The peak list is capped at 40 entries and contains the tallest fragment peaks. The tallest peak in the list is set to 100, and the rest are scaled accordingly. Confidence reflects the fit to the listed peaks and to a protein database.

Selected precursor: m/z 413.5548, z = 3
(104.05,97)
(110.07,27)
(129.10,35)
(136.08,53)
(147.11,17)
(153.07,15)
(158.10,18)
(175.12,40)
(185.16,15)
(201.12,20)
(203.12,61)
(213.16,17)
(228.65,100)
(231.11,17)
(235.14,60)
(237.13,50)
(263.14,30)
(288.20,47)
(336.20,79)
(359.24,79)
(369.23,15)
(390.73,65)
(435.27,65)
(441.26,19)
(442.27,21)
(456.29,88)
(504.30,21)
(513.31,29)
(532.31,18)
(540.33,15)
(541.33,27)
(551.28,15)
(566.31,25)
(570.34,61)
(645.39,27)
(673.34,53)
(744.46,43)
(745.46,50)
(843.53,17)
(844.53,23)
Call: VHVVMCGGPALR (99%)
Theoretical neutral mass: 1237.6424 Da; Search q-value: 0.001; Precursor neutral mass: 1237.643 Da; Specificity: one end was not made by the enzyme
Fragment ions: 228.65 y4^2 | 104.05 Imm-M | 456.29 y4 | 359.24 y3 | 336.20 b3 | 435.27 b4 | 570.34 y6 | 203.12 int(VM-CO) | 673.34 y7 | 237.13 b2 | 288.20 y2 | 175.12 y1 | 513.31 y5 | 110.07 Imm-H | 566.31 b5 | 231.11 int(VM)

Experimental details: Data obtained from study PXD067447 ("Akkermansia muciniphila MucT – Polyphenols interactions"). Source species: Akkermansia muciniphila ATCC BAA-835. The proteins had been digested by trypsin. The mass spectrometer used was Orbitrap Exploris 480, with HCD as the fragmentation method.